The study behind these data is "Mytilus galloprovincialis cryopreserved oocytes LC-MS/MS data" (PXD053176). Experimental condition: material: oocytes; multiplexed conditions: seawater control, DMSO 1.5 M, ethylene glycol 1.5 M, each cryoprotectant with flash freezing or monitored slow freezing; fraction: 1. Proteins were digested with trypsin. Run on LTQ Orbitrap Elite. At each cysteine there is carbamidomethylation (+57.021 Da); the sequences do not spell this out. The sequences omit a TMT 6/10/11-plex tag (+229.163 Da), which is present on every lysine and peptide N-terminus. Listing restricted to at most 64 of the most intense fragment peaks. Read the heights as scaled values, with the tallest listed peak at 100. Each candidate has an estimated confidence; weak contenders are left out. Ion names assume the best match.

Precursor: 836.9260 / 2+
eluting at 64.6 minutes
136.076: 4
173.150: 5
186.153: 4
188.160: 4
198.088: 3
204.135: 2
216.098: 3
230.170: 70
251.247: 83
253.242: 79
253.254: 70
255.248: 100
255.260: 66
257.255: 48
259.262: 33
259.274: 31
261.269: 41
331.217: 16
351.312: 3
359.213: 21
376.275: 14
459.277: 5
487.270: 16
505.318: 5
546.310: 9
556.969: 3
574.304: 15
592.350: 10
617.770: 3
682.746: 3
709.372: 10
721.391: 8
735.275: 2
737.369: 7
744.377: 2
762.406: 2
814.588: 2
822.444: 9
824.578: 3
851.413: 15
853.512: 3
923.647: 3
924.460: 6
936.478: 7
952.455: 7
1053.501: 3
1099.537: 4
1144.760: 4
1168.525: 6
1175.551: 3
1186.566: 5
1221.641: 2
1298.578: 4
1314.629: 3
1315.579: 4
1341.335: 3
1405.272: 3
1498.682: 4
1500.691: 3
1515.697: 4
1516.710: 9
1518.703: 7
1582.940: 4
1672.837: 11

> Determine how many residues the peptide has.
A total of 10 residues.

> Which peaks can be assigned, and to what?
230.170 is cleaved tag, 359.213 is b1, 487.270 is b2, 331.217 is a1, 851.413 is b5, 574.304 is b3, 376.275 is y1, 1672.837 is p, 709.372 is a4, 592.350 is y3, 546.310 is a3, 822.444 is y5, 721.391 is y4, 737.369 is b4, 952.455 is b6, 936.478 is y6, 1168.525 is b8, 924.460 is a6, 459.277 is a2, 505.318 is y2, 1186.566 is y8, 1099.537 is y7, 136.076 is Imm-Y, 1314.629 is y9

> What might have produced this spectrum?
EQSYNTESEK [confident]